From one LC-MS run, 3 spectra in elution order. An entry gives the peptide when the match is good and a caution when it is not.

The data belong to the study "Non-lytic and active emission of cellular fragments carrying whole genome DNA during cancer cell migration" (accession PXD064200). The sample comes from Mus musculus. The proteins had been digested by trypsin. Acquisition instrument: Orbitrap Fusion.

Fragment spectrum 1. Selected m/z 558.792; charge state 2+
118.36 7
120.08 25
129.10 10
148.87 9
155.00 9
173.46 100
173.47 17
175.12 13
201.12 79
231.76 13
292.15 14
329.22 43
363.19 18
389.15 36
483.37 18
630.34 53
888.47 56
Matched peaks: none
Interpretation: unknown

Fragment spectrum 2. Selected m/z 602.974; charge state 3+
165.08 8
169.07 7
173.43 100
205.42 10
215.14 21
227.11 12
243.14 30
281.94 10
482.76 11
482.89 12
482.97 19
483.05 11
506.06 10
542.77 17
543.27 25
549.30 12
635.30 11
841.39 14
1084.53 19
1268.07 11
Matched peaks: none
Interpretation: not identified

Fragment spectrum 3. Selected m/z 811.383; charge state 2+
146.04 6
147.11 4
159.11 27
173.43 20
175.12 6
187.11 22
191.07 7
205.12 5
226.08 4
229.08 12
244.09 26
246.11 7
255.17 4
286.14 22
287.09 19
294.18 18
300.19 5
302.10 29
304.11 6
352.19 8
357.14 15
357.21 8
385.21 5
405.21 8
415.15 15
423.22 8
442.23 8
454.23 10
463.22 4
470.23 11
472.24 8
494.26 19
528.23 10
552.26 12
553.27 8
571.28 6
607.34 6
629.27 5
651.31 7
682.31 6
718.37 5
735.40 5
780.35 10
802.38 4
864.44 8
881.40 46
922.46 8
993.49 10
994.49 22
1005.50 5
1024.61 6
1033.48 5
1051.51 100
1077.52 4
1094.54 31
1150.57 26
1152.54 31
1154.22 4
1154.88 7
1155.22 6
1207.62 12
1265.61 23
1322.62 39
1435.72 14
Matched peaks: none
Interpretation: no reliable match